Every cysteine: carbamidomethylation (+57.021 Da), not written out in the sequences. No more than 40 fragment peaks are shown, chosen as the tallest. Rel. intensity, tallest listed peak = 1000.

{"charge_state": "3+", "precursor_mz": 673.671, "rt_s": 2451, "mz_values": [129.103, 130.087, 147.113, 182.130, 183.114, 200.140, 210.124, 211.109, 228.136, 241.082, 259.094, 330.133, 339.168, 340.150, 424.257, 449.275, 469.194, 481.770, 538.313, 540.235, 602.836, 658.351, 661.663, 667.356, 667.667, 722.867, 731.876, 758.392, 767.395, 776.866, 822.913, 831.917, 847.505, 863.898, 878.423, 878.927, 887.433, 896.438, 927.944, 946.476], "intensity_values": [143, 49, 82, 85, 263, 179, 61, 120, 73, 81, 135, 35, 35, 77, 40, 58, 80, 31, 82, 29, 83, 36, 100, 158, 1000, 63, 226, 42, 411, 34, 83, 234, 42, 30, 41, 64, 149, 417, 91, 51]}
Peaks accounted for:
- 667.667: prec-H2O+++
- 896.438: y15++
- 767.395: y13++
- 831.917: y14++
- 731.876: y12++
- 200.140: a2
- 667.356: y11++
- 887.433: y15-H2O++
- 129.103: y1-H2O
- 259.094: internal EE
- 211.109: b2-NH3
- 927.944: b16-H2O++
- 822.913: y14-H2O++
- 602.836: y10++
- 147.113: y1
- 538.313: y9++
- 241.082: internal EE-H2O
- 469.194: b4-NH3
- 340.150: b3-NH3
- 228.136: b2
- 722.867: y12-H2O++
- 210.124: b2-H2O
- 449.275: y4
- 130.087: y1-NH3
- 758.392: y13-H2O++
- 847.505: y7
- 424.257: y7++
- 658.351: y11-H2O++
- 339.168: b3-H2O
- 330.133: internal EEA
- 776.866: b13-H2O++
- 481.770: y8++
- 863.898: b15-H2O++
- 540.235: b5-NH3
Best hit: QVEEAEEEIDRLESSKK
ID confidence: very strong, 99%
Calculated mass: 2017.9804 Da; Share of listed intensity explained: 88%; Bond coverage: 11 of 16; Taxon: Homo sapiens; Neutral mass: 2017.991 Da

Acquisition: The analysed material came from Homo sapiens. Digestion was done with trypsin. The technique used to fragment the peptides was HCD.